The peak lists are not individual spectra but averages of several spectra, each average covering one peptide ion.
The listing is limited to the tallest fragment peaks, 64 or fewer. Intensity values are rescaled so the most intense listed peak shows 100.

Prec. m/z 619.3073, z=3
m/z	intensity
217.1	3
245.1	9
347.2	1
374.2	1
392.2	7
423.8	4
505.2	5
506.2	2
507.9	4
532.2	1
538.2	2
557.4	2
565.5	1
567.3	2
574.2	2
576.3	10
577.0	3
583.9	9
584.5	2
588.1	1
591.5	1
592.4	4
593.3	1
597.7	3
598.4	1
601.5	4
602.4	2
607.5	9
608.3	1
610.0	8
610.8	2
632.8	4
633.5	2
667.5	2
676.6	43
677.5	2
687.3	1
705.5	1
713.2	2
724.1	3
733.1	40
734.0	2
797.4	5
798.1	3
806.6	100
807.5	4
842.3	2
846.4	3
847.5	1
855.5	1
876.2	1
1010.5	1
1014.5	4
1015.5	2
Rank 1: DEFLSLHPAPSAESVEK
Probability correct: 99%
Competing matches: none
Mods: none
Formula: C82H126N20O29
Calculated monoisotopic mass: 1854.9000 Da
Intensity explained: 77%
Order not fixed by the main ion series: D1-E2, P8-A9, P10-S11, A12-K17
Assignments:
y8: 846.4
y8++: 423.8
y10 +PA: 1014.5
y10++: 507.9
y11++ +H: 576.3
y12++ +L: 632.8
y13++ +S: 676.6
y14++ +L: 733.1
y15++ +F: 806.6
b2 +DE: 245.1
b3 +F: 392.2
b4 +L: 505.2
b5 +S: 592.4
b7 +LH: 842.3
b9 +PA: 1010.5
b11++ +PS: 597.7
y13-H2O++: 667.5
y15-H2O++: 797.4
a2: 217.1
b4 isotope: 506.2
b5 isotope: 593.3
y8 isotope: 847.5
y10 isotope: 1015.5

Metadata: Sample origin: Schizosaccharomyces pombe. The experiment used CID for fragmentation. Fragment tolerance: 0.5 m/z.